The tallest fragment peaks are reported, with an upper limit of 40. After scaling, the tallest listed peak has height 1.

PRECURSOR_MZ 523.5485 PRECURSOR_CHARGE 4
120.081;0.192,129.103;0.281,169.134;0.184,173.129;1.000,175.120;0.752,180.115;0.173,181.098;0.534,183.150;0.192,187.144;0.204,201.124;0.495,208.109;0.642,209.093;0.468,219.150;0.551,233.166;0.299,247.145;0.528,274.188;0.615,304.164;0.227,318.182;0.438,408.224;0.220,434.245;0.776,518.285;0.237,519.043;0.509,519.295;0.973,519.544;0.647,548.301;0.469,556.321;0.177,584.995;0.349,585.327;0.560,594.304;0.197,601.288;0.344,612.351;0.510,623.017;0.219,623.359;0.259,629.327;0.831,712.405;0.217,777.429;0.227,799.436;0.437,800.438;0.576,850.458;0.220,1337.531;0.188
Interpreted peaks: 175.120 [y_1 +R]; 274.188 [y_2 +V]; 434.245 [y_8++]; 548.301 [y_10++ +VE]; 612.351 [y_11++ +K]; 712.405 [y_13++ +TV]; 518.285 [y_14+++ +E]; 584.995 [y_16+++ +SI]; 208.109 [b_2-H2O]; 209.093 [b_2-NH3]; 408.224 [b_4-H2O]; 850.458 [b_8-H2O]; 519.043 [precursor-H2O++++]; 519.295 [precursor-NH3++++]; 173.129 [int LS-CO]; 201.124 [int LS]; 594.304 [int PPRGGE]; 519.544 [precursor-NH3++++ isotope]; 585.327 [y_16+++ isotope]
First choice: QPLSIETVKVEPPRGGEVR
Probability correct: 0.90
Runners-up: n/a
Elemental formula: C91H155N27O29; Calculated mass: 2090.1484 Da; Share of listed intensity explained: 58%; Bond coverage: 8 of 18; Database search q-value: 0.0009; Measured neutral mass: 2090.165 Da; Residues whose order the peaks leave open: Q1-L3, S4-I5, T7-V8, V10-E11, P12-E17

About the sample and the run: Derived from Mytilus galloprovincialis. Sample conditions: material: digestive gland. Digest: trypsin. Note that the instrument was LTQ Orbitrap Velos.